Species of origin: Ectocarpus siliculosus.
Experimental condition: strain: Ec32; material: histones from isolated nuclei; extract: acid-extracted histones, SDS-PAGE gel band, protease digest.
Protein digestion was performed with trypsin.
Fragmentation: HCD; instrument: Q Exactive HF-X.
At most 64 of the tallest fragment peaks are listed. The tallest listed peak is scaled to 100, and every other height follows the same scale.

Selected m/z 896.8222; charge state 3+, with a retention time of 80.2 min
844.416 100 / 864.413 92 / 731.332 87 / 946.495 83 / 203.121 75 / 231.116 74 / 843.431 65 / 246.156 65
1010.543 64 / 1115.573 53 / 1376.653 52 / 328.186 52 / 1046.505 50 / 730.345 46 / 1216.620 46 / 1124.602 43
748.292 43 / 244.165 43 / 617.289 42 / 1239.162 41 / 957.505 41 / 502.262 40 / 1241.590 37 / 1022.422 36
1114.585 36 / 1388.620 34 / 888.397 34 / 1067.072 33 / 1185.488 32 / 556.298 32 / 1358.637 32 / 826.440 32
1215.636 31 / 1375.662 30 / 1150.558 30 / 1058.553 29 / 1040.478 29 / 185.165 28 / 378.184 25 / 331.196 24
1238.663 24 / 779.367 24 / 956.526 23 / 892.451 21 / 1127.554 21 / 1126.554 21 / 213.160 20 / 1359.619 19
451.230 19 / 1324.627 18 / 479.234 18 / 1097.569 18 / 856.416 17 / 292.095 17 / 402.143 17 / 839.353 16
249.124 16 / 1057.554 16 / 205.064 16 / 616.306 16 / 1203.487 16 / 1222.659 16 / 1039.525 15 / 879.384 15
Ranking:
1. IVDIDLKTPARPPAFGFITFQDAR (confidence 0.90)
Mods: none
Calculated monoisotopic mass: 2687.4435 Da
Bond coverage: 7 of 23
From protein: RRM domain-containing protein (Esi_0000_0324, D8LB97)
Location: 28-51
Protein's organism: Ectocarpus siliculosus
Precursor neutral mass: 2687.445 Da
Matched peaks: y2 246.156, y17++ 946.495, y18++ 1010.543, y20++ 1124.602, y22++ 1238.663, b2 213.160, b3 328.186, b5 556.298, a2 185.165, y22++ M+1 1239.162